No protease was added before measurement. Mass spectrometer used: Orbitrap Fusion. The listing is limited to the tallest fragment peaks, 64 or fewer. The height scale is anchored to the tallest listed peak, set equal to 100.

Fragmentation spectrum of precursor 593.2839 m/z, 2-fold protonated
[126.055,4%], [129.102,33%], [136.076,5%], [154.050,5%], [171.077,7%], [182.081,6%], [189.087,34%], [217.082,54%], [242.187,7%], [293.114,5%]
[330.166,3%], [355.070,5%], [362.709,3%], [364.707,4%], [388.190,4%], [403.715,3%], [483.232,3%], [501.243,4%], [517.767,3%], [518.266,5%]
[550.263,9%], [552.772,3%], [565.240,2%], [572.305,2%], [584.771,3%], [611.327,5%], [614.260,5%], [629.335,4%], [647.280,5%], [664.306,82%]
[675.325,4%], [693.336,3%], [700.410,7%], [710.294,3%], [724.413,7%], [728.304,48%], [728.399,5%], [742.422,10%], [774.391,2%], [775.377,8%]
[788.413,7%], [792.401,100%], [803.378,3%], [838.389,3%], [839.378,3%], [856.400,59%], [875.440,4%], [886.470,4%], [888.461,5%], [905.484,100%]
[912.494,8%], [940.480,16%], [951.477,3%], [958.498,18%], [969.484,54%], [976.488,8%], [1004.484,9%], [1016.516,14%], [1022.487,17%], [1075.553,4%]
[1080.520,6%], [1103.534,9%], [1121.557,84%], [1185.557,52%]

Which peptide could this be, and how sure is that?
SELKNRM[Oxidation]EY
Confidence in the match: firm, 99%

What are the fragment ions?
182.081	y1
614.260	y4
728.304	y5
856.400	y6
969.484	y7
217.082	b2
330.166	b3
572.305	b5
728.399	b6
364.707	b6 2+
875.440	b7
1004.484	b8
293.114	y2-H2O
550.263	y4-CH4SO
664.306	y5-CH4SO
710.294	y5-H2O
792.401	y6-CH4SO
838.389	y6-H2O
839.378	y6-NH3
905.484	y7-CH4SO
951.477	y7-H2O
1080.520	y8-H2O
940.480	b8-CH4SO
189.087	a2
700.410	a6
976.488	a8
584.771	prec-NH3 2+
1185.557	prec
136.076	immonium Y